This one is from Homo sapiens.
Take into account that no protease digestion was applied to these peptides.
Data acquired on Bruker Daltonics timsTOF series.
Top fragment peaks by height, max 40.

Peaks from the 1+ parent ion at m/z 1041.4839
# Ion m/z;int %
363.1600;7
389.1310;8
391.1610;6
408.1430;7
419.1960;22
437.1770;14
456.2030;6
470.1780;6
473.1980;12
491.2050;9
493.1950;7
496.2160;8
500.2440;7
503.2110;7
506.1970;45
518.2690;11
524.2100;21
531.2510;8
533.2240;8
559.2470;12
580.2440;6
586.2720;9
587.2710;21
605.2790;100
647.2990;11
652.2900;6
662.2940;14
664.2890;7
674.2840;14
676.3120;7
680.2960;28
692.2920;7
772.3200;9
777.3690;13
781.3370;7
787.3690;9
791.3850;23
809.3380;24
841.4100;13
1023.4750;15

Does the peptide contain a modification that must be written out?
No, none.

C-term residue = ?
Leucine or isoleucine (L/I).

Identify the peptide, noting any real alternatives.
SYWSVGETI, secure, 99%

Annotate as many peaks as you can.
437.1770	b3
496.2160	a4
506.1970	b4-H2O
524.2100	b4
680.2960	b6
781.3370	a7
791.3850	y7
809.3380	b7
1023.4750	prec-H2O

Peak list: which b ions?
b3, b4, b6 and b7.

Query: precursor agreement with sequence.
With a calculated m/z of 1041.4888, the error comes to -4.7 ppm.

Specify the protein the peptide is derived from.
Transmembrane emp24 domain-containing protein 3 (TMED3, Q9Y3Q3), residues 180 to 188.

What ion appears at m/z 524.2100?
The signal at m/z 524.2100 corresponds to b4, namely the first 4 residues (SYWS), charge 1+.